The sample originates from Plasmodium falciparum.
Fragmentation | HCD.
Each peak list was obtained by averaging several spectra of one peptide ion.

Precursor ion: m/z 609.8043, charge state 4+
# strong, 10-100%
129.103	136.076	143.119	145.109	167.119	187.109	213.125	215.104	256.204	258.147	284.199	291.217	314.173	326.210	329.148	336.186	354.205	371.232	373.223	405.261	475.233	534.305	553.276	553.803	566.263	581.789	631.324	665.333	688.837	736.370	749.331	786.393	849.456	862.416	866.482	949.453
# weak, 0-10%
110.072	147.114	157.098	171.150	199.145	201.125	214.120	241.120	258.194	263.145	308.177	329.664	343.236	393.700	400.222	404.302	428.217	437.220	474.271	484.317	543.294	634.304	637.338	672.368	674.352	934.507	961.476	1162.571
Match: (itraq4)-LDTC(cam)DIVVDVGGVYDHENK(itraq4) (prob. 99%)
Mods: an iTRAQ 4-plex tag on the N-terminus, carbamidomethylation on C4 and an iTRAQ 4-plex tag on K19 | Molecular formula: C99[13C]6H166N26[15N]2O36S | Calculated monoisotopic mass: 2435.1882 Da | Bonds covered: 16 of 18 | Order not shown by the fragments: G12-V13
Ion assignments:
Imm-H 110.072
Imm-Y 136.076
whole tag 145.109
int(VGG) 214.120
b1 258.194
y1 291.217
int(VVD) 314.173
int(DVGG) 329.148
y4++ 336.186
b2 373.223
y5++ 393.700
y2 405.261
b3 474.271
y6++ 475.233
y3 534.305
y8++ 553.276
y9++ 581.789
y10++ 631.324
b4 634.304
y11++ 688.837
b5 749.331
y5 786.393
b6 862.416
y6 949.453
y9 1162.571